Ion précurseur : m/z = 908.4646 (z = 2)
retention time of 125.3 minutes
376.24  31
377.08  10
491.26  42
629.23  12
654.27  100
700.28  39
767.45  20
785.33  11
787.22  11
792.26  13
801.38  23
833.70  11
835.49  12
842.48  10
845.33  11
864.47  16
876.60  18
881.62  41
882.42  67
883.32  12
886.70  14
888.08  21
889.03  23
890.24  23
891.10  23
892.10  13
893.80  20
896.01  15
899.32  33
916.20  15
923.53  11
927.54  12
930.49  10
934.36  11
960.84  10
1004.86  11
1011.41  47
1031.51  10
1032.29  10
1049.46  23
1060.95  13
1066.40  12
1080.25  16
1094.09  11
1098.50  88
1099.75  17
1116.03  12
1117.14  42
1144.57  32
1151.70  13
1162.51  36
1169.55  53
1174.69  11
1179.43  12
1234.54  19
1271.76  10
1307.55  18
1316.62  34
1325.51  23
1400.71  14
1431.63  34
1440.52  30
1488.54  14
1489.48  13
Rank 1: TIAVDFASEDIYDK(tmt), 99%
PTMs: a TMT 6/10/11-plex tag on K14; Precursor mass error: +0.3 ppm; Cleavages seen: 11 of 13; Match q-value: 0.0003; Order not shown by the fragments: T1-I2, A3-V4
What each peak is:
- 376.24: y1
- 377.08: y1 isotope
- 491.26: y2
- 629.23: b6-18
- 654.27: y3
- 700.28: b7-18
- 767.45: y4
- 801.38: y12(2+)
- 882.42: y5
- 883.32: y5 isotope
- 899.32: parent-18(2+)
- 934.36: b9
- 1011.41: y6
- 1031.51: b10-18
- 1049.46: b10
- 1098.50: y7
- 1144.57: b11-18
- 1162.51: b11
- 1169.55: y8
- 1307.55: b12-18
- 1316.62: y9
- 1325.51: b12
- 1431.63: y10
- 1440.52: b13

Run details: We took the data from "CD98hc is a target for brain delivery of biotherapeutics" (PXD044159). Sample species: Homo sapiens. Protein cleavage by trypsin. Acquisition details: instrument Orbitrap Fusion, fragmentation CID. Expect fragment mass errors of up to 0.5 m/z.